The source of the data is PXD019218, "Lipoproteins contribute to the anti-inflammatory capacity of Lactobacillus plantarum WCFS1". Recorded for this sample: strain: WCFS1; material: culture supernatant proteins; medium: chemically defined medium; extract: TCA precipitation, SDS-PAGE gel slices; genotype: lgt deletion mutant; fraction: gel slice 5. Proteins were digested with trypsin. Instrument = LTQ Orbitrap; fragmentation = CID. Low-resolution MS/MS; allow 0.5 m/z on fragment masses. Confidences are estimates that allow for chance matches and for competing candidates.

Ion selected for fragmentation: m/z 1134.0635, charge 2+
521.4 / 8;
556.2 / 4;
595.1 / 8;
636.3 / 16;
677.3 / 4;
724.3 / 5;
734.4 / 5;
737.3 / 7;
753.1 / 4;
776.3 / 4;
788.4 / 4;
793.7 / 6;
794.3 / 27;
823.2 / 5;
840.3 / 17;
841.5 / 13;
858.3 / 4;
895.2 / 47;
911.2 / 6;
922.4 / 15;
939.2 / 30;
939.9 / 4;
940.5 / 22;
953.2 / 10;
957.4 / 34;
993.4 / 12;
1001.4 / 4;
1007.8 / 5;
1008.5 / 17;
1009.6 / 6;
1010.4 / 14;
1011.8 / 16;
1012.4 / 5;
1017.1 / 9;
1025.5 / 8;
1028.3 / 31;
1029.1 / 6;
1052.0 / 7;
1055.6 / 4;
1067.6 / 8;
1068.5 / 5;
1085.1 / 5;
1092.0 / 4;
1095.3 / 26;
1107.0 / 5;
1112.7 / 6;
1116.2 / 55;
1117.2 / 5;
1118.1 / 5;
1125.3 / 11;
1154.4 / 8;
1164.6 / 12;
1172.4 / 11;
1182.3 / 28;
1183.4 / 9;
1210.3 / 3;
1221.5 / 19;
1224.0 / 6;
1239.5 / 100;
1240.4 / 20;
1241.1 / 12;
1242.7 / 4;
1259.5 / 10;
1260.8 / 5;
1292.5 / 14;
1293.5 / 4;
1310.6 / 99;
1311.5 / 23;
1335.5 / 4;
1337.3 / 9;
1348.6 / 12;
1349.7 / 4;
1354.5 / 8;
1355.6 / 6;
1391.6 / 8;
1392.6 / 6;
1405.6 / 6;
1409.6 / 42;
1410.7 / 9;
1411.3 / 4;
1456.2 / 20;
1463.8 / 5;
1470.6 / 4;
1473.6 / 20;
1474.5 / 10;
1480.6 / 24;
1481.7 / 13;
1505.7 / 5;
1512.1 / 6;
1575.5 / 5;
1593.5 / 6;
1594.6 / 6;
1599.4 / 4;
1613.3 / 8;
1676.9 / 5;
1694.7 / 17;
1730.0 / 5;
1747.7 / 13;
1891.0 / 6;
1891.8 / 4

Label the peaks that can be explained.
556.2: b(6)-NH3, 636.3: y(6), 737.3: y(7), 776.3: y(8)-H2O, 794.3: y(8), 840.3: b(9)-H2O, 858.3: b(9), 895.2: y(9), 940.5: b(10)-NH3, 957.4: b(10), 1008.5: y(10), 1009.6: y(10)+i, 1010.4: b(11)-H2O, 1028.3: b(11), 1029.1: b(11)+i, 1067.6: b(12)-H2O, 1095.3: y(11), 1125.3: p-H2O^2, 1154.4: b(13)-H2O, 1172.4: b(13), 1221.5: y(13)-H2O, 1239.5: y(13), 1240.4: y(13)+i, 1259.5: b(14), 1292.5: y(14)-H2O, 1310.6: y(14), 1311.5: y(14)+i, 1391.6: y(15)-H2O, 1409.6: y(15), 1410.7: y(15)+i, 1473.6: b(16), 1474.5: b(16)+i, 1480.6: y(16), 1481.7: y(16)+i, 1694.7: y(18)

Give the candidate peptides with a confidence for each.
GSNAGWTLAVAGSSLTGTDGSVMK (prob. 0.99)